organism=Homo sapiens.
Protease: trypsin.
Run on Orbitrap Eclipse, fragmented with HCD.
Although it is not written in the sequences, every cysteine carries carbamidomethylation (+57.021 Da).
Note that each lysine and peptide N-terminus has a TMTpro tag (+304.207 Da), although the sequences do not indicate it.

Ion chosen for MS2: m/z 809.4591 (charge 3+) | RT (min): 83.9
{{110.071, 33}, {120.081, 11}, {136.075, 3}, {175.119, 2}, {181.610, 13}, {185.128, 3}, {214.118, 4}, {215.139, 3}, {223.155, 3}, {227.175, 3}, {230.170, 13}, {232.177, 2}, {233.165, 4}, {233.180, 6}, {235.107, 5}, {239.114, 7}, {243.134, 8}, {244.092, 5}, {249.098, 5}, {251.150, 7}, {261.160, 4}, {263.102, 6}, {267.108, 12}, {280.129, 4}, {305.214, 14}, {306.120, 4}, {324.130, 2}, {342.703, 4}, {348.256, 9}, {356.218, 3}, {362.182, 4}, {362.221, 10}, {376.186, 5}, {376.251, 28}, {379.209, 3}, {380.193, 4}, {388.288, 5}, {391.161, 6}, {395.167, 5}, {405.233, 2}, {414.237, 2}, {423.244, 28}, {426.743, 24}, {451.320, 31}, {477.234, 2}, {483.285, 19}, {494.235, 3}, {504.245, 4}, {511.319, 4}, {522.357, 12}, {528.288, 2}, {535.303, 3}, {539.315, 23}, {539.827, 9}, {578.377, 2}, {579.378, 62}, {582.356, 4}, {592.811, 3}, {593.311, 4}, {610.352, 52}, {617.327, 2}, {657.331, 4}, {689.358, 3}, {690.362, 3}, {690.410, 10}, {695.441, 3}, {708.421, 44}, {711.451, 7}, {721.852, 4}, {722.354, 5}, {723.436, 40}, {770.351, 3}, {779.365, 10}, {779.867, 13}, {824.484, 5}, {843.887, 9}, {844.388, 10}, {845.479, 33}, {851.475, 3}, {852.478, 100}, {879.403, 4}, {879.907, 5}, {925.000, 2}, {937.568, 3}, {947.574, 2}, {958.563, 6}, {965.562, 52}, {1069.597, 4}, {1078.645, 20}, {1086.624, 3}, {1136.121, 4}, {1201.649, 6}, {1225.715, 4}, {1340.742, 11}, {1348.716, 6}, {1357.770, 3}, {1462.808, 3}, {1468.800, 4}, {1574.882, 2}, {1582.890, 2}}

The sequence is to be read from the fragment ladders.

The precursor appears at m/z 809.4591 with charge 3+; its neutral mass is 2425.355 Da.

Stepping through the y ions from the C-terminus, beginning from water plus a proton (19.018):
y1 451.320: +432.302 = K(+304.21)
y2 522.357: +71.037 = A
y3 579.378: +57.021 = G
y4 708.421: +129.043 = E
y5 845.479: +137.058 = H
y6 958.563: +113.084 = L/I
y7 1086.624: +128.061 = Q
y8 1201.649: +115.025 = D
y9 1348.716: +147.067 = F
y11 1574.882: +226.166 = a mass that would fit L/I + L/I
Gap between the last y ion and the whole peptide (MH+): 851.48 = an open gap

b series, reading in from the N-terminus, initial value a proton (1.007):
b1 376.251: +375.244 = A with the terminal +304.21
b2 539.315: +163.064 = Y
b3 610.352: +71.037 = A
b4 723.436: +113.084 = L/I
b5 852.478: +129.042 = E
b6 965.562: +113.084 = L/I
b7 1078.645: +113.083 = L/I
b8 1225.715: +147.070 = F
b9 1340.742: +115.027 = D
b10 1468.800: +128.058 = Q

The matching peptide is AYALELLFDQLHEGAK; 2425.350 Da is its calculated mass. The mass differences alone cannot distinguish L from I.

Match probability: 0.99
Peaks accounted for:
451.320: y1+
522.357: y2+
579.378: y3+
708.421: y4+
845.479: y5+
423.244: y5++
958.563: y6+
1086.624: y7+
1201.649: y8+
1348.716: y9+
1574.882: y11+
376.251: b1+
539.315: b2+
610.352: b3+
723.436: b4+
852.478: b5+
965.562: b6+
1078.645: b7+
1225.715: b8+
1340.742: b9+
1468.800: b10+
690.410: y4-H2O+
414.237: y5-H2O++
1069.597: y7-NH3+
535.303: y7-NH3++
592.811: y8-NH3++
348.256: a1+
511.319: a2+
582.356: a3+
695.441: a4+
824.484: a5+
937.568: a6+
185.128: internal AL
215.139: internal LE-CO
223.155: internal LH-CO
227.175: internal LL
233.165: internal LF-CO
235.107: internal YA
239.114: internal HE-CO
243.134: internal LE
244.092: internal DQ
249.098: internal HE-H2O
251.150: internal LH
261.160: internal LF
263.102: internal FD
267.108: internal HE
306.120: internal HEG-H2O
324.130: internal HEG
356.218: internal LEL
362.182: internal LHE-H2O
376.186: internal LFD
379.209: internal QLH
380.193: internal LHE
391.161: internal FDQ
395.167: internal HEGA
477.234: internal YALE
494.235: internal DQLH
504.245: internal LFDQ
110.071: Imm-H
120.081: Imm-F
136.075: Imm-Y
305.214: cleaved tag
593.311: y8-NH3++ iso1